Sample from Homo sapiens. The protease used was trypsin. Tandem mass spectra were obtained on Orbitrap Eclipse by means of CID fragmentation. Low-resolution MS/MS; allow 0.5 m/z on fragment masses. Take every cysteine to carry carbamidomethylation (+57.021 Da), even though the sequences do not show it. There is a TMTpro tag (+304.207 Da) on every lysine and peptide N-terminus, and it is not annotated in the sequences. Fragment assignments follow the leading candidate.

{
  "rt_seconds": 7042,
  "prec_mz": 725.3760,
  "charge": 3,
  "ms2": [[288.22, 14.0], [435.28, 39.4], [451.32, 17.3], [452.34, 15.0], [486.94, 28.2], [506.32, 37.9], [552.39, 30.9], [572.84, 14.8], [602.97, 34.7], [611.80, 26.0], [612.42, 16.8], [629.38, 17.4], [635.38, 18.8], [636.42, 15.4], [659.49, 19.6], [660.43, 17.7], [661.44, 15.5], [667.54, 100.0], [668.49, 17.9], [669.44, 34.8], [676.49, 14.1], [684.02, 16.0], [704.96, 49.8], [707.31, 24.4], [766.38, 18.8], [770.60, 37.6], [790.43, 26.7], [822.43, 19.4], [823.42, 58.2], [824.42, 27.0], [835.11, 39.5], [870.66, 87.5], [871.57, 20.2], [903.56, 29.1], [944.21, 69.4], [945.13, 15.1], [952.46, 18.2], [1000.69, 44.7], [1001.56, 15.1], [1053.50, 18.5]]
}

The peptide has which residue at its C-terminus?
Arginine, i.e. R.

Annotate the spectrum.
288.22 y2; 435.28 y3; 506.32 y4; 635.38 y5; 766.38 y6; 823.42 y7; 952.46 y8; 1053.50 y9; 790.43 b5; 903.56 b6; 611.80 b9²⁺; 676.49 b10²⁺; 704.96 b11²⁺; 770.60 b12²⁺; 835.11 b13²⁺; 870.66 b14²⁺; 944.21 b15²⁺; 1000.69 b16²⁺; 684.02 y12-H2O²⁺; 552.39 b8-H2O²⁺; 602.97 b9-H2O²⁺; 667.54 b10-H2O²⁺; 824.42 y7 isotope

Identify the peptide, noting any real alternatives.
ALDSVISMTEGMEAFLR, probability 0.99

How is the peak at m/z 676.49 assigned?
The ion at m/z 676.49 is b10²⁺, corresponding to the first 10 residues (ALDSVISMTE), charge 2+.

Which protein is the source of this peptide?
Protein virilizer homolog (VIRMA, Q69YN4), residues 506 to 522.